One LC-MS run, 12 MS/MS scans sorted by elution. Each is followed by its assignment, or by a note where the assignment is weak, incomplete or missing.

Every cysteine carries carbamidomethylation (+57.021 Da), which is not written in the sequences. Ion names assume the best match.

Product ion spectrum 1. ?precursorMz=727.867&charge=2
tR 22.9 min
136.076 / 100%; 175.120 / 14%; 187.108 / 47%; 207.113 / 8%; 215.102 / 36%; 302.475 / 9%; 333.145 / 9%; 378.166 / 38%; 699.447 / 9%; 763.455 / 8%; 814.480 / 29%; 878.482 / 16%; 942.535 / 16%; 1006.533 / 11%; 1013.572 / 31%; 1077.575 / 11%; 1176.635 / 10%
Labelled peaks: imm Y = 136.076, a2 = 187.108, b3 = 378.166, b2 = 215.102, y9-CH4SO = 1013.572, y7-CH4SO = 814.480, y7 = 878.482, y8-CH4SO = 942.535, y1 = 175.120, y9 = 1077.575, y8 = 1006.533, y10-CH4SO = 1176.635, y6 = 763.455
Call: DVYAQDKTVIM(ox)R
Confidence: secure
Modifications: oxidation on M11
Matched intensity: 91%

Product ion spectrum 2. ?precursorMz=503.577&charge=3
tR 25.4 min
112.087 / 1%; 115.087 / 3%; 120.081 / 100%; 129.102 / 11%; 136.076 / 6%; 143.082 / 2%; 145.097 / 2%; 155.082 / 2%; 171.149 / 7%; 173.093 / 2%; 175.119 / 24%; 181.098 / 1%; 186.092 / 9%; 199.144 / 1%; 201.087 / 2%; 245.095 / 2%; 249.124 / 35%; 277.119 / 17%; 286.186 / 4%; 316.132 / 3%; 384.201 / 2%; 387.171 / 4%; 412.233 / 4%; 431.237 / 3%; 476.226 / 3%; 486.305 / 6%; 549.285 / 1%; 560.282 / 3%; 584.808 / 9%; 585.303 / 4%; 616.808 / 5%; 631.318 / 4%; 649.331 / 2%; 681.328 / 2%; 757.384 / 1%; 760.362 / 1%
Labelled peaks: imm F = 120.081, a2 = 249.124, y1 = 175.119, b2 = 277.119, y11-CH4SO^2 = 584.808, y11^2 = 616.808, y4-CH4SO = 412.233, y4 = 476.226, y12-CH4SO^2 = 649.331, internal PM(ox) = 245.095, internal AT = 173.093, internal AT-CO = 145.097, internal AT-H2O = 155.082, internal EA = 201.087, y12^2 = 681.328, imm R-NH3 = 112.087
Call: FEATDEALRPM(ox)GR
Confidence: probable
Modifications: oxidation on M11
Matched intensity: 75%

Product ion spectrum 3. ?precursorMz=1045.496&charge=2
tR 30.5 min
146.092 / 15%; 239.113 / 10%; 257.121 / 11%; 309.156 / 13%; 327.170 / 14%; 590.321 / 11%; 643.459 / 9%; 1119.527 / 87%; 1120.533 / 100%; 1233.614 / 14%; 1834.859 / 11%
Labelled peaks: y10 isotope = 1120.533, y10 = 1119.527, y5 = 590.321, b2 = 257.121, b2-H2O = 239.113
Call: QQPTQM(ox)QLPSTEDVNTTR
Confidence: uncertain

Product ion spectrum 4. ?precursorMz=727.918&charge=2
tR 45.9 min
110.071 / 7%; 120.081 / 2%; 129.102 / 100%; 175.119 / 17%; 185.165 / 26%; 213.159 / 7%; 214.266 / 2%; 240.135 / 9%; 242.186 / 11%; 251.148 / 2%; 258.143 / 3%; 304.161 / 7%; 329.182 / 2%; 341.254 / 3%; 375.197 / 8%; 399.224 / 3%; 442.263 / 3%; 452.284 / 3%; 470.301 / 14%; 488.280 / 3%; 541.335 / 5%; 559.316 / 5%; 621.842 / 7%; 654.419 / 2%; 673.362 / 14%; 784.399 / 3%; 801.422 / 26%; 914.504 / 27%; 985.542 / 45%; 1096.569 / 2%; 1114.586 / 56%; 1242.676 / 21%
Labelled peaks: y10 = 1114.586, y9 = 985.542, y8 = 914.504, a2 = 185.165, y7 = 801.422, y11 = 1242.676, y1 = 175.119, b4 = 470.301, y6 = 673.362, internal LK = 242.186, internal KE-H2O = 240.135, y3 = 375.197, y2 = 304.161, y11^2 = 621.842, b2 = 213.159, y5 = 559.316, b5 = 541.335, b4-H2O = 452.284, internal KE = 258.143, internal LKEA = 442.263, y4 = 488.280, y7-NH3 = 784.399, b3 = 341.254, y10-H2O = 1096.569, internal KEA = 329.182, b6 = 654.419
Call: VLKEALQNALAER
Confidence: secure
Modifications: none
Matched intensity: 74%

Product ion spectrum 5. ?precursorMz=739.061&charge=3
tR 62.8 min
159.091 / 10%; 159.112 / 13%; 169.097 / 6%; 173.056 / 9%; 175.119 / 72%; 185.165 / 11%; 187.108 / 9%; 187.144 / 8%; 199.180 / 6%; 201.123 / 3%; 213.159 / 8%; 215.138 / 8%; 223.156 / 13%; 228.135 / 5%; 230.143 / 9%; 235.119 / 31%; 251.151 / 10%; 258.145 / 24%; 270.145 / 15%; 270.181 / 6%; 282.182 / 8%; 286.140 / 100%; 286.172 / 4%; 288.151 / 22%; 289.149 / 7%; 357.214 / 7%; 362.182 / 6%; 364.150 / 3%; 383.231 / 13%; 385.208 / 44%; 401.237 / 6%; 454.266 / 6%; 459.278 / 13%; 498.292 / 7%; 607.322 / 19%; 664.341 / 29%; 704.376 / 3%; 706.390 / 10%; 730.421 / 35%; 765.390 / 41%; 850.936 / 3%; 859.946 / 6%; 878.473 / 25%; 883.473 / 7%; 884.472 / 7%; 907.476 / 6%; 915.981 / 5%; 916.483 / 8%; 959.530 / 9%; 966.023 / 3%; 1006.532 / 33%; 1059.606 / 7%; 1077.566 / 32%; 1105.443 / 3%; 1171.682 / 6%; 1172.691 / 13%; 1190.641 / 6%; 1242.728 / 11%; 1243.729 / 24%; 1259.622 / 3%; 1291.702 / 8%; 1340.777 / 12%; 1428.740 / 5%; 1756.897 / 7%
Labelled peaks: b3 = 286.140, y1 = 175.119, b4 = 385.208, a3 = 258.145, y4 = 459.278, y4^2 = 230.143, b2 = 173.056, y16^2 isotope = 916.483, b16 = 1756.897, b5 = 498.292, a4 = 357.214, y16-NH3^2 = 907.476, internal GLV = 270.181, y16^2 = 915.981, y15-NH3^2 = 850.936
Call: DGLVIVSEDRTLELTDAGRR
Confidence: probable
Modifications: none
Matched intensity: 35%
Probable second peptide in the scan: SVTLAQLTGPAYTR, 2+, precursor 739.40. Ions: b2 = 187.108, b4 = 401.237, y5 = 607.322, y6 = 664.341, y7 = 765.390, y8 = 878.473, y9 = 1006.532, y10 = 1077.566, y12 = 1291.702

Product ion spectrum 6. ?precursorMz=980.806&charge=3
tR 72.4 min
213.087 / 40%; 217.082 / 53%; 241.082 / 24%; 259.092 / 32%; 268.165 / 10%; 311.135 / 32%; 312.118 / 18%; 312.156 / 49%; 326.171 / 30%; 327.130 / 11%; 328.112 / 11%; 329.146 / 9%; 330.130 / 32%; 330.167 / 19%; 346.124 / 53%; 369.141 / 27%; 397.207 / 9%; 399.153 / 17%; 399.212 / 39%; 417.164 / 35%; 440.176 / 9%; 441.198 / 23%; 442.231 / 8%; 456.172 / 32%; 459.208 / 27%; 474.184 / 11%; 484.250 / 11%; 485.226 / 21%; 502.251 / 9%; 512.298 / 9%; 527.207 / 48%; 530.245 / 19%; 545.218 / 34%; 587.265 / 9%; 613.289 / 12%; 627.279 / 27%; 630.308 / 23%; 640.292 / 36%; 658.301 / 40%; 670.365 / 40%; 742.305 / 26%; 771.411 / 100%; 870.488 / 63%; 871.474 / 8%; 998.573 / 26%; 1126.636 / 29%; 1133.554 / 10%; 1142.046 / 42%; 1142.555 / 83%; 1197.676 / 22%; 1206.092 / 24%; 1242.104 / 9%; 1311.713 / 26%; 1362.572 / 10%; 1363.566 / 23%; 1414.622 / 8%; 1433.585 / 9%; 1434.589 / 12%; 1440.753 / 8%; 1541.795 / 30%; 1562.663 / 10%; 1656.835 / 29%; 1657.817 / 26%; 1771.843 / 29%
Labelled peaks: y7 = 771.411, y20^2 isotope = 1142.555, y8 = 870.488, internal SEE = 346.124, internal SE = 217.082, b3-H2O = 312.156, y20^2 = 1142.046, b7 = 658.301, internal PD = 213.087, y6 = 670.365, y3 = 399.212, b7-H2O = 640.292, internal SEEA = 417.164, internal EEA = 330.130, internal EE = 259.092, y14 = 1541.795, internal PDL = 326.171, y15 = 1656.835, y16 = 1771.843, y10 = 1126.636, internal PDLWD = 627.279, b4 = 459.208, y9 = 998.573, internal PDLWDD = 742.305, y12 = 1311.713, internal EE-H2O = 241.082, y22^2 = 1206.092, b4-H2O = 441.198, a7 = 630.308, y11 = 1197.676, b5 = 530.245, b3 = 330.167, internal EEA-H2O = 312.118, internal SEE-H2O = 328.112, y20-NH3^2 = 1133.554, b6 = 587.265, internal APDL = 397.207, a5 = 502.251, y4 = 512.298, internal EAGA = 329.146, y13 = 1440.753
Call: LSEEAGAPDLWDDTENAQKVTSALSHR
Confidence: secure
Modifications: none
Matched intensity: 76%

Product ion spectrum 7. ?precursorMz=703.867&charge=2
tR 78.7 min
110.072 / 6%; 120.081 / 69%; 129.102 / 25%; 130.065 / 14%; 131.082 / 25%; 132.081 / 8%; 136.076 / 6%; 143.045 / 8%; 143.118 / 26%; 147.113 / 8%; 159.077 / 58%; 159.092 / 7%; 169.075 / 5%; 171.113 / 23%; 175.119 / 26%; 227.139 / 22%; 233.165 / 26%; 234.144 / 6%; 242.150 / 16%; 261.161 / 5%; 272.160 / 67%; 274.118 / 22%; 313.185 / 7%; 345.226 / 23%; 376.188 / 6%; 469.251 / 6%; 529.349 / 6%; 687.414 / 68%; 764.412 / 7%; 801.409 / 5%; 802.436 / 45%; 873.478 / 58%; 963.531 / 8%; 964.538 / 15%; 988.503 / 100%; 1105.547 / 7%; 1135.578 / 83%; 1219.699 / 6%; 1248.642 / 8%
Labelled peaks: y10 = 988.503, y11 = 1135.578, imm F = 120.081, y7 = 687.414, b3 = 272.160, y9 = 873.478, b2 = 159.077, y8 = 802.436, y1 = 175.119, internal LG-CO = 143.118, internal LF-CO = 233.165, a2 = 131.082, internal LG = 171.113, y3 = 345.226, internal ALG = 242.150, y12 = 1248.642, internal LFD = 376.188, y5 = 529.349, internal LF = 261.161
Call: SALFDADGTALGLR
Confidence: secure
Modifications: none
Matched intensity: 79%

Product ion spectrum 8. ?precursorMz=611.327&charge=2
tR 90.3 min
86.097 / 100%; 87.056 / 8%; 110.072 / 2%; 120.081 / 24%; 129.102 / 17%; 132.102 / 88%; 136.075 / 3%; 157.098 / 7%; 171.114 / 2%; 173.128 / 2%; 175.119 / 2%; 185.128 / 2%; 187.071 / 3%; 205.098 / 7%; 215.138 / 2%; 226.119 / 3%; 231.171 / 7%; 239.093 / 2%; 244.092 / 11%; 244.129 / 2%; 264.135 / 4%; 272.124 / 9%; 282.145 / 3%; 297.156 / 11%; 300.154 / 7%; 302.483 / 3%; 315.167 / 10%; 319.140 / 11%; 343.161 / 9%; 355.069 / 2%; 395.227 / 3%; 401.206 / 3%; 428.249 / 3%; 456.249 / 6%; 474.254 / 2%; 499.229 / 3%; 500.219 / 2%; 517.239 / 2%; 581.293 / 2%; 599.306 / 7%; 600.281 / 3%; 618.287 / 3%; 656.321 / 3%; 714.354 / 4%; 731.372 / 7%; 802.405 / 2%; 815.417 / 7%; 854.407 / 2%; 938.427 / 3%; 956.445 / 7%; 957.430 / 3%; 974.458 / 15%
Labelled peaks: imm L/I = 86.097, y1 = 132.102, b3 = 300.154, b4 = 456.249, y4-H2O = 401.206, b3-H2O = 282.145, b2 = 187.071, imm Y = 136.075, y2-H2O = 215.138, internal AL = 185.128
Call: DALRIYADATL
Confidence: probable
Modifications: none
Matched intensity: 48%

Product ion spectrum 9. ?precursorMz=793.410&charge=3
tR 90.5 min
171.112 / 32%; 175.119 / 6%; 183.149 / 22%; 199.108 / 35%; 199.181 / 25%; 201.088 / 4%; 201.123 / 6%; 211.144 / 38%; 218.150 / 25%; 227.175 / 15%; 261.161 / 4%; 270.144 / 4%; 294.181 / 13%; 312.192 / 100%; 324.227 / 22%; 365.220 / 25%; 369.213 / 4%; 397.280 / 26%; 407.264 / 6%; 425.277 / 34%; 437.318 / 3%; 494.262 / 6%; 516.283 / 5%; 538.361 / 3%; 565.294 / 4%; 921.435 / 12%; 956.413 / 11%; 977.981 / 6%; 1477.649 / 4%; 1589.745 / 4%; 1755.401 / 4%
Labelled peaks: b3 = 312.192, internal PL = 211.144, b2 = 199.108, b4 = 425.277, a2 = 171.112, a4 = 397.280, internal LI-CO = 199.181, y2 = 218.150, y3 = 365.220, internal PL-CO = 183.149, internal PLI = 324.227, internal LI = 227.175, b3-H2O = 294.181, y2-NH3 = 201.123, b4-H2O = 407.264, y4 = 494.262, y5 = 565.294, internal EA = 201.088, b5 = 538.361
Call: TPLIISGPSSGEANRWFAEFAK
Confidence: probable
Modifications: none
Matched intensity: 87%

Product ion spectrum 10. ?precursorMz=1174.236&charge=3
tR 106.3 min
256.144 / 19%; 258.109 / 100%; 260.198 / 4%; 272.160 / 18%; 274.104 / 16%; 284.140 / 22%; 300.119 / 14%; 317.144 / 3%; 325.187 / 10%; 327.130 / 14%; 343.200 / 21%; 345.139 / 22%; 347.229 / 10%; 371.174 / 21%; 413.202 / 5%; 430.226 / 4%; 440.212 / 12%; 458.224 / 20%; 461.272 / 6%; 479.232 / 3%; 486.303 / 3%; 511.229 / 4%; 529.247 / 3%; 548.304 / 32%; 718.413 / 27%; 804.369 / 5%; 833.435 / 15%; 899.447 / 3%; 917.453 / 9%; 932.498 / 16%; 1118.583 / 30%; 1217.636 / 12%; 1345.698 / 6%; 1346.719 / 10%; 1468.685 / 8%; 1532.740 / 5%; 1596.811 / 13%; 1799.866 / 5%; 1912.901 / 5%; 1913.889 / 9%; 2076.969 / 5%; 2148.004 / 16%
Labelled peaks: b3 = 258.109, y5 = 548.304, y10 = 1118.583, y7 = 718.413, internal PW = 284.140, internal SPW = 371.174, b5 = 458.224, internal PW-CO = 256.144, internal AIS = 272.160, y9 = 932.498, y8 = 833.435, y15 = 1596.811, b5-H2O = 440.212, y11 = 1217.636, y3 = 347.229, y18 isotope = 1913.889, y4 = 461.272, y12 = 1345.698, y18 = 1912.901, a5 = 430.226, y2 = 260.198
Call: ADAISPWSGTFQIAYNSDGGHQVWVDAVSNSLK
Confidence: probable
Modifications: none
Matched intensity: 68%

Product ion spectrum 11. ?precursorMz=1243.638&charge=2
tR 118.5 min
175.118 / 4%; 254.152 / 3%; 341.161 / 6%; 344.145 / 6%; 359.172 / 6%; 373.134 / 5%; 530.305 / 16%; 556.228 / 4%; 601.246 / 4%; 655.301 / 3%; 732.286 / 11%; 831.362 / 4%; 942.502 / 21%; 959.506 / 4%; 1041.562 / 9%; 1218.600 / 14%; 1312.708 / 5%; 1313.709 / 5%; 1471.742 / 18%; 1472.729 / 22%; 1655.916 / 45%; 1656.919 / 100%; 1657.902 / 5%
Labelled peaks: y16 = 1655.916, y9 = 942.502, y5 = 530.305, b7 = 732.286, y10 = 1041.562, internal DEV = 344.145, b4 = 373.134, y13 isotope = 1313.709, y13 = 1312.708, b6 = 601.246, y1 = 175.118, b8 = 831.362
Call: AGEDEVMVPFVSAIVPTVDVQAGR
Confidence: probable
Modifications: none
Matched intensity: 42%

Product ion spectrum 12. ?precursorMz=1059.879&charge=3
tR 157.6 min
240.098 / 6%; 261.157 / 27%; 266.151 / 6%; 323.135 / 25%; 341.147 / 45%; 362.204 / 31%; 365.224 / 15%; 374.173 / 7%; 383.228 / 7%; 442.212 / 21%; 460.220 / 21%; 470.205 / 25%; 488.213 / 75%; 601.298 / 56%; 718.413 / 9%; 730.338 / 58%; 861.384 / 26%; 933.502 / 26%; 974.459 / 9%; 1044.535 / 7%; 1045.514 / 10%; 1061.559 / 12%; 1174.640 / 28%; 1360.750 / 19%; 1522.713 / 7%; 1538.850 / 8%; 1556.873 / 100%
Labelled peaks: y15 = 1556.873, b4 = 488.213, b6 = 730.338, b5 = 601.298, b3 = 341.147, y3 = 362.204, y11 = 1174.640, y2 = 261.157, b7 = 861.384, y9 = 933.502, b4-H2O = 470.205, b3-H2O = 323.135, a4 = 460.220, y13 = 1360.750, y10 = 1061.559, b9 = 1045.514, y7 = 718.413, b8 = 974.459, y15-H2O = 1538.850, b13 = 1522.713, internal VPVS = 383.228, internal LEM = 374.173, y10-NH3 = 1044.535, b2 = 240.098
Call: (pyro)-QQTFLEMIASENFVPVSVLQSQGSVLTNK
Confidence: secure
Modifications: cyclisation to pyroglutamate on the N-terminus
Matched intensity: 94%

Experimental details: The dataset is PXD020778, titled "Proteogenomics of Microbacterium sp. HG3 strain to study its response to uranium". The sample was obtained from Microbacterium sp. The proteins were cleaved with trypsin. Instrument | Q Exactive HF.